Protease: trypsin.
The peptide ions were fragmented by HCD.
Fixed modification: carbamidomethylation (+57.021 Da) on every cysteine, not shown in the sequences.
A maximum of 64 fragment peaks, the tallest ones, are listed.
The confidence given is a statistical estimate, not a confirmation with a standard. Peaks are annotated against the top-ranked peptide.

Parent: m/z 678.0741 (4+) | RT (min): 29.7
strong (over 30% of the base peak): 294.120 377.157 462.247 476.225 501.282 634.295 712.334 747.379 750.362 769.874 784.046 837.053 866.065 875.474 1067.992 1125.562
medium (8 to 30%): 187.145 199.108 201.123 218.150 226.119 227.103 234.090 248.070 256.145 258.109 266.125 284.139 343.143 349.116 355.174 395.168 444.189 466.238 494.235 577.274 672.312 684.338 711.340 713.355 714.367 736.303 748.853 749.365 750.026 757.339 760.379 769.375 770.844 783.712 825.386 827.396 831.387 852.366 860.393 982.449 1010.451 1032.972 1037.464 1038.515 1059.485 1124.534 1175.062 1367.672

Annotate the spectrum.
{"462.25": "y3", "577.27": "y4", "634.30": "y5", "747.38": "y6", "875.47": "y7", "1125.56": "y9", "1367.67": "y12", "684.34": "y12²⁺", "748.85": "y13²⁺", "1067.99": "y18²⁺", "712.33": "y18³⁺", "783.71": "y20³⁺", "837.05": "y21³⁺", "866.07": "y22³⁺", "201.12": "b2", "343.14": "b3-H2O", "444.19": "b4-H2O", "1059.49": "b9-NH3", "248.07": "int SC", "349.12": "int SCT", "784.05": "y20³⁺ isotope"}

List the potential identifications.
ISCTIANRCHEGGQSYKIGDTWR
Match probability: 99%